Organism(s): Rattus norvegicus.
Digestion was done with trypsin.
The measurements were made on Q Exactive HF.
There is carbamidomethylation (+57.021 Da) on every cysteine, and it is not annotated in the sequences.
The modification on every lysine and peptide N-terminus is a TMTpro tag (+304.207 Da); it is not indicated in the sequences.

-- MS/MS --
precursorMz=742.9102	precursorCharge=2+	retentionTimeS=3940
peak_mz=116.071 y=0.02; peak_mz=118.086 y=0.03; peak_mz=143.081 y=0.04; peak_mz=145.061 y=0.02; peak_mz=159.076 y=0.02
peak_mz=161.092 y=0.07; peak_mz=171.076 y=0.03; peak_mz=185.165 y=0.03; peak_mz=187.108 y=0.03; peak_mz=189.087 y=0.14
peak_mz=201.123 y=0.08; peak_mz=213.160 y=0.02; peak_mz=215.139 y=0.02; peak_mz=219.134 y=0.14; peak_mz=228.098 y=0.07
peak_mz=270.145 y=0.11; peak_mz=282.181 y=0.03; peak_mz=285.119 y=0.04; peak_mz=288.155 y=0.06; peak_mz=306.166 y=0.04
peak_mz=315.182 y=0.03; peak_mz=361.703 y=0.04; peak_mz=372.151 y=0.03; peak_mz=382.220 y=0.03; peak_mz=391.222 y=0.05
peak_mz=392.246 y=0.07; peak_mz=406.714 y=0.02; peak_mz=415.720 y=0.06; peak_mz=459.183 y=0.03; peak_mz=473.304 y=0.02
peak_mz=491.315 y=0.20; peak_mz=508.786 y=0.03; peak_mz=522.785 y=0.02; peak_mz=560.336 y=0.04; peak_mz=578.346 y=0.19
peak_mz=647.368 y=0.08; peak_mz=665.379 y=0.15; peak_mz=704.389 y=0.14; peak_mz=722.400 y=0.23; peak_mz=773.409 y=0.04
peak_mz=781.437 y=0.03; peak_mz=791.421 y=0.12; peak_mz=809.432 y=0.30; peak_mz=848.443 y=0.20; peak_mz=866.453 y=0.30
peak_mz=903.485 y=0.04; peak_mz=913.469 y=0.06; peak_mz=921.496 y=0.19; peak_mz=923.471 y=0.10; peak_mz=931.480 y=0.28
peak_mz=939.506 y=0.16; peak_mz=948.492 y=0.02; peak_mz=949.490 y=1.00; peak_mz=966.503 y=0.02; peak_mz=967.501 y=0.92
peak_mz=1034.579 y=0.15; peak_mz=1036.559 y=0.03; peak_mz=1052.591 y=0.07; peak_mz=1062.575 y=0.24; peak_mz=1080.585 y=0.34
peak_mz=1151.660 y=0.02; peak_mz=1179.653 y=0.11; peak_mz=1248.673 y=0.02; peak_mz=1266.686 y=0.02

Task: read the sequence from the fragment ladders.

The precursor sits at m/z 742.9102 with charge 2+, so the neutral mass is 1483.806 Da.

y series, read from the C-terminus, starting from water plus a proton (19.018):
y1 118.086: +99.068 = V
y2 219.134: +101.048 = T
y3 306.166: +87.032 = S
End of the y ladder to MH+: 1178.65 = an unassigned stretch

b ladder from the N-terminus, baseline proton = 1.007:
b1 392.246: +391.239 = S with the terminal +304.21
b2 491.315: +99.069 = V
b3 578.346: +87.031 = S
b4 665.379: +87.033 = S
b5 722.400: +57.021 = G
b6 809.432: +87.032 = S
b7 866.453: +57.021 = G
b8 967.501: +101.048 = T
b9 1080.585: +113.084 = L/I
b10 1179.653: +99.068 = V
b11 1266.686: +87.033 = S
Step from the final b ion to the whole peptide (MH+ - H2O): 200.12 = maybe L/I + S, or T + V; order not shown

Answer: the peptide is SVSSGSGTLVSTV, with calculated mass 1483.805 Da. The steps do not tell L from I, so the letters chosen there are not shown by the ladders.

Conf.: 0.99
Fragment assignments: y_1 = 118.086, y_2 = 219.134, y_3 = 306.166, b_1 = 392.246, b_2 = 491.315, b_3 = 578.346, b_4 = 665.379, b_5 = 722.400, b_6 = 809.432, b_7 = 866.453, b_8 = 967.501, b_9 = 1080.585, b_10 = 1179.653, b_11 = 1266.686, y_2-H2O = 201.123, y_3-H2O = 288.155, b_2-H2O = 473.304, b_3-H2O = 560.336, b_4-H2O = 647.368, b_5-H2O = 704.389, b_6-H2O = 791.421, b_7-H2O = 848.443, b_8-H2O = 949.490, b_9-H2O = 1062.575, b_11-H2O = 1248.673, a_6 = 781.437, a_8 = 939.506, a_9 = 1052.591, a_10 = 1151.660, int. SG = 145.061, int. GT = 159.076, int. ST-CO = 161.092, int. ST-H2O = 171.076, int. LV-CO = 185.165, int. VS = 187.108, int. ST = 189.087, int. LV = 213.160, int. TL = 215.139